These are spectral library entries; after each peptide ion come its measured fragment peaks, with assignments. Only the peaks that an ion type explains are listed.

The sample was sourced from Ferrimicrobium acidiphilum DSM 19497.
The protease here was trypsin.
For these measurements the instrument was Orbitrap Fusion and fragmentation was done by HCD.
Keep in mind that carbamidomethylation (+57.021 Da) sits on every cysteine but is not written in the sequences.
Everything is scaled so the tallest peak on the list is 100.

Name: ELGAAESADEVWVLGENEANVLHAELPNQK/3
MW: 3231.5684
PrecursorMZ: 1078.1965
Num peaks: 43
215.139 22 a2
225.123 9 b2-H2O
243.133 13 b2
300.156 8 b3
325.186 11 int(LPN)
329.146 11 int(GAAE)
353.183 35 b4-H2O
371.192 13 b4
414.236 9 a5
424.220 25 b5-H2O
442.230 16 b5
486.268 42 y4
553.266 18 b6-H2O
571.272 12 b6
599.352 17 y5
640.297 10 b7-H2O
799.436 14 y7
853.436 10 y15^2
881.940 43 y16^2
936.492 20 y8
938.484 39 y17^2
938.986 59 y17^2 isotope
988.022 43 y18^2
1049.579 11 y9
1054.479 11 b11-H2O
1072.515 26 parent-NH3^3
1081.059 81 y19^2
1130.590 26 y20^2
1252.632 35 y22^2
1253.130 72 y22^2 isotope
1262.676 8 y11
1288.146 28 y23^2
1288.648 56 y23^2 isotope
1322.665 9 y24-H2O^2
1331.664 73 y24^2
1387.684 21 y25-NH3^2
1396.185 59 y25^2
1431.701 46 y26^2
1432.205 100 y26^2 isotope
1470.704 8 b14
1495.732 23 y28^2
1762.876 13 y16
1763.881 16 y16 isotope
Chance of being right: 99%

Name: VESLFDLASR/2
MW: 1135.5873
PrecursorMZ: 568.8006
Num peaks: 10
201.123 29 a2
229.118 36 b2
316.151 10 b3
333.189 8 y3
411.221 6 b4-H2O
561.302 19 y5
708.370 50 y6
821.452 15 y7
908.486 100 y8
1037.524 8 y9
Chance of being right: 99%